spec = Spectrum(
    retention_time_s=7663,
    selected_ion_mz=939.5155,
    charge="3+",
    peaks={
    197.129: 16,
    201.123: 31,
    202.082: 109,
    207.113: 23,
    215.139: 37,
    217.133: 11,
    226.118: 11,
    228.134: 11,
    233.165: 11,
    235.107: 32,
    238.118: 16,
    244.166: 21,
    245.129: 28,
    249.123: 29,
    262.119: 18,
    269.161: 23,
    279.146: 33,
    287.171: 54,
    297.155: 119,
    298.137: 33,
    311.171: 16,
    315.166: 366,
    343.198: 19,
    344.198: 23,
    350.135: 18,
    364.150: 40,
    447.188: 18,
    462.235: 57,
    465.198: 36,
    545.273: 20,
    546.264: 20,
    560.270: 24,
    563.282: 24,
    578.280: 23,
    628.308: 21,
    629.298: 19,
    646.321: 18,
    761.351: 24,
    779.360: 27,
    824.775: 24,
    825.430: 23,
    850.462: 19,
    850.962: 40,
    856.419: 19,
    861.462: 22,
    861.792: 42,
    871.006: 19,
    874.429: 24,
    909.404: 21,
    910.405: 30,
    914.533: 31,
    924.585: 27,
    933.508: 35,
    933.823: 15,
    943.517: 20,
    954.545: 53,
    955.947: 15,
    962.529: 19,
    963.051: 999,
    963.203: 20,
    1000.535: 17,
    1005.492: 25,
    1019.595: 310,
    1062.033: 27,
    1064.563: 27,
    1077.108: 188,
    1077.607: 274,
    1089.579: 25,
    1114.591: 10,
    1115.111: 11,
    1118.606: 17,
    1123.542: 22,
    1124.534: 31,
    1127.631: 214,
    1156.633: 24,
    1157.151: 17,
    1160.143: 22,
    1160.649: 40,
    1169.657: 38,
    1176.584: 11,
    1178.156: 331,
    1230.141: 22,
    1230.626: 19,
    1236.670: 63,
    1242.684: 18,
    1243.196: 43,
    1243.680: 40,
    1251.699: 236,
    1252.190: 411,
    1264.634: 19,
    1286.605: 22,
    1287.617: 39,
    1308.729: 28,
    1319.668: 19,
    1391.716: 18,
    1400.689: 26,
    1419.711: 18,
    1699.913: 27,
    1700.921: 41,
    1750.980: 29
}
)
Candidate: NSLFTTDIPSGQISFQRPVLVILDR
P(correct): 0.90
Elemental formula: C127H206N34O38
Calculated mass: 2815.5232 Da
Precursor mass error: +0.5 ppm
Bonds covered: 10 of 24
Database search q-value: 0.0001
Organism: Nematostella vectensis
Precursor neutral mass: 2815.525 Da
Fragment annotation: 197.13 = internal PV, 201.12 = internal SL, 202.08 = b2, 207.11 = internal SF-CO, 235.11 = internal SF, 249.12 = internal FT, 287.17 = a3, 297.16 = b3-H2O, 298.14 = b3-NH3, 315.17 = b3, 462.24 = b4, 465.20 = internal FTTD, 545.27 = b5-H2O, 563.28 = b5, 646.32 = b6-H2O, 761.35 = b7-H2O, 779.36 = b7, 871.01 = y15++, 874.43 = b8-H2O, 914.53 = y16++, 924.59 = y8, 933.51 = precursor-H2O+++, 954.55 = y17-NH3++, 963.05 = y17++, 1019.60 = y18++, 1077.11 = y19++, 1077.61 = y19++ iso1, 1127.63 = y20++, 1178.16 = y21++, 1242.68 = y22-H2O++, 1243.20 = y22-H2O++ iso1, 1251.70 = y22++, 1252.19 = y22++ iso1

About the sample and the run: Sample origin: Nematostella vectensis. The enzyme used for digestion was trypsin. Instrument and fragmentation method: Q Exactive, HCD.